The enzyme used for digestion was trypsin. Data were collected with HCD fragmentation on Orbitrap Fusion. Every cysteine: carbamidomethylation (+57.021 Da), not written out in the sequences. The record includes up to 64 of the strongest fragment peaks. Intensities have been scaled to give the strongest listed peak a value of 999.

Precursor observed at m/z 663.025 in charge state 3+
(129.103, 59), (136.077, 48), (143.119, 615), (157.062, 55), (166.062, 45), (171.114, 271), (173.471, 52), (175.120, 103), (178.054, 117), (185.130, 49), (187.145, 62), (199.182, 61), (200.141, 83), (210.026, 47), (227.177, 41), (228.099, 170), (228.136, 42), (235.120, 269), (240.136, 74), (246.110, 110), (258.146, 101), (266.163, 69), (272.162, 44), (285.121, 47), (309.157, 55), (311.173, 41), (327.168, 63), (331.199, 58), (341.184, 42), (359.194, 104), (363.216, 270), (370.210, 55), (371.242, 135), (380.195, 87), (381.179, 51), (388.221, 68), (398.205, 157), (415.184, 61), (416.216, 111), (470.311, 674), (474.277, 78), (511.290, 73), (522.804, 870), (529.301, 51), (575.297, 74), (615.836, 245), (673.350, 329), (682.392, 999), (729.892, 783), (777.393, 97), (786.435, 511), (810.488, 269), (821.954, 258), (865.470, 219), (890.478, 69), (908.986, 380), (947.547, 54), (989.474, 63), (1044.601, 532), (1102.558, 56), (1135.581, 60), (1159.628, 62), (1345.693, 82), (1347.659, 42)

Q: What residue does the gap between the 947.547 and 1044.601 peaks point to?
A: Difference 97.054, in line with proline (P) (residue mass 97.053).

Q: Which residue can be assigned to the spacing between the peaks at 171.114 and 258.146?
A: The observed gap, 87.032, agrees with the residue mass of serine (S), 87.032.

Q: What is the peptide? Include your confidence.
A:
  GLSSAIIDADPHKPDVPVR (99%)

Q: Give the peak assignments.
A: y(6) = 682.39 | y(9)^2 = 522.80 | y(13)^2 = 729.89 | y(4) = 470.31 | a(2) = 143.12 | y(9) = 1044.60 | y(14)^2 = 786.44 | y(17)^2 = 908.99 | y(12)^2 = 673.35 | b(2) = 171.11 | PHK internal = 363.22 | PH internal = 235.12 | y(7) = 810.49 | y(15)^2 = 821.95 | y(11)^2 = 615.84 | y(16)^2 = 865.47 | SSA-H2O internal = 228.10 | b(5)-H2O = 398.21 | y(3) = 371.24 | b(5) = 416.22 | SSA internal = 246.11 | LSSA internal = 359.19 | y(1) = 175.12 | b(3) = 258.15 | y(12) = 1345.69 | y(8)^2 = 474.28 | PHKPD internal = 575.30 | b(3)-H2O = 240.14 | b(6)-H2O = 511.29 | HK internal = 266.16 | a(5) = 388.22 | b(4)-H2O = 327.17 | y(10) = 1159.63 | II-CO internal = 199.18 | IDAD internal = 415.18 | y(8) = 947.55 | b(6) = 529.30 | AI internal = 185.13 | SAI internal = 272.16 | KPD internal = 341.18 | II internal = 227.18

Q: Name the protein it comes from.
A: 2,3-bisphosphoglycerate-independent phosphoglycerate mutase 1 (apgM1, Q1Q1J1, Kuenenia stuttgartiensis), residues 155 to 173.

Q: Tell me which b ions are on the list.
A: b2, b3, b5 and b6.

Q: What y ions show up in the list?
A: y1, y3, y4, y6, y7, y8, y9, y10, y11, y12, y13, y14, y15, y16 and y17.